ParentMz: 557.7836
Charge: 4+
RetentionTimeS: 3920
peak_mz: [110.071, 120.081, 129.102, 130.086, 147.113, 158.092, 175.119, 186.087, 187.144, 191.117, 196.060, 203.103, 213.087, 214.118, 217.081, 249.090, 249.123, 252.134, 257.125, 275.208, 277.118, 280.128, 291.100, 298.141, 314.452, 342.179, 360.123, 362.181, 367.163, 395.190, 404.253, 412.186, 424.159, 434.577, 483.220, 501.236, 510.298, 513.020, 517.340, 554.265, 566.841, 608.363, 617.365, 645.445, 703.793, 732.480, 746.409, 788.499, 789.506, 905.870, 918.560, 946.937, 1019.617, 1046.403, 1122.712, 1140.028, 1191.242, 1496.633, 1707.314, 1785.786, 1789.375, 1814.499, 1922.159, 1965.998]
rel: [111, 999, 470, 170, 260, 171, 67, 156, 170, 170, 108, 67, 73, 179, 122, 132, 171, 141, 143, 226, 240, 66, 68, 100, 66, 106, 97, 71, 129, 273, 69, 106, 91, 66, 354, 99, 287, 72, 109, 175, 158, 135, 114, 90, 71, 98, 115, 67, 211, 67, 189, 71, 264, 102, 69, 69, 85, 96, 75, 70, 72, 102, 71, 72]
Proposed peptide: ESVNAAFEM[Oxidation]TLTEGSKLEKK
P(correct): 99%
Modified residues: oxidation on M9; Precursor error: +0.5 ppm; Backbone bonds with an ion: 12 of 19; Order not fixed by the main ion series: E1-S2, V3-A5, A6-M9, T12-E13
Fragment ions:
y1 147.113
y2 275.208
y3 404.253
y4 517.340
y5 645.445
y6 732.480
y7 789.506
y9^2+ 510.298
y10^2+ 566.841
y11^2+ 617.365
b2 217.081
b5 501.236
b14 1496.633
y1-18 129.102
y1-17 130.086
y11-18^2+ 608.363
y13-18^2+ 746.409
b3-18 298.141
b4-18 412.186
b5-18 483.220
b6-18 554.265
NAA internal 257.125
M[Oxidation]TL internal 362.181
FEM[Oxidation] internal 424.159
Imm-F 120.081

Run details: Organism(s): Homo sapiens. Sample details: clinical group: histologically normal; time: adult; material: frontal cortex; extract: basic reversed-phase peptide fractionation; method: basic reversed-phase fractionation, LTQ Orbitrap Elite; fraction: 18. Enzyme: trypsin. Peptide fragmentation: HCD.